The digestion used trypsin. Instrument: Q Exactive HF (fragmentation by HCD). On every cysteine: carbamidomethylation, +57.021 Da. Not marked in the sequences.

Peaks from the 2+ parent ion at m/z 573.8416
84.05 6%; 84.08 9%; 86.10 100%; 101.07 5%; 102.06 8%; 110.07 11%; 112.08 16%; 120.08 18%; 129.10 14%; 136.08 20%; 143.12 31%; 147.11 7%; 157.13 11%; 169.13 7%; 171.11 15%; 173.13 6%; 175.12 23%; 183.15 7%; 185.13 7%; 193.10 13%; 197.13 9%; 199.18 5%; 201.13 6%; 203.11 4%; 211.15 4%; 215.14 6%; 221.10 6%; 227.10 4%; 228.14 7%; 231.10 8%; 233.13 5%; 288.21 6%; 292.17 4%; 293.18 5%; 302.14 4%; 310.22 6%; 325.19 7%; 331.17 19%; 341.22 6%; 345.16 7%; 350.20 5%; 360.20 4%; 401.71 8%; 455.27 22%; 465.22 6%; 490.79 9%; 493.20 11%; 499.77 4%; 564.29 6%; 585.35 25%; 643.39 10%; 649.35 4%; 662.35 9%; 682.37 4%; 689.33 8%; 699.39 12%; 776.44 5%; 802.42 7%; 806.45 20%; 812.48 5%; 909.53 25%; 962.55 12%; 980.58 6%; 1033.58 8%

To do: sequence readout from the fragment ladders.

Precursor m/z 573.8416, charge 2+, neutral mass 1145.669 Da.

Beginning at water plus a proton (19.018), read the y ions from the C-terminus:
y1 175.12: +156.10 = R
y2 288.21: +113.09 = L/I
y? 643.39: +355.18 = unidentified residues
y? 806.45: +163.06 = Y
y? 962.55: +156.10 = a gap consistent with R, or G + V
y? 1033.58: +71.03 = A
Subtracting the last y ion from MH+: 113.10 = L/I

b ladder (N-terminus first), start = proton (1.007):
b2 185.13: +184.12 = a gap consistent with A + L/I
b? 341.22: +156.09 = a gap consistent with R, or G + V

Reading, N- to C-terminus: LA{156.09}Y{355.18}LR (unresolved stretches are given as masses). L = Leu or Ile.

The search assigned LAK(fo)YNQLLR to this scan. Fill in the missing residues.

156.09: K(fo), 156.090 by calculation
355.18: NQL, 355.186 by calculation
Calculated mass 1145.656 Da; observed 1145.669 Da.

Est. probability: 90%
Matched peaks:
y1+ 175.12
y2+ 288.21
y5+ 643.39
y6+ 806.45
y7+ 962.55
y8+ 1033.58
b2+ 185.13
b3+ 341.22
a2+ 157.13
immonium Q-NH3 84.05
immonium L/I 86.10
immonium Q 101.07
immonium Y 136.08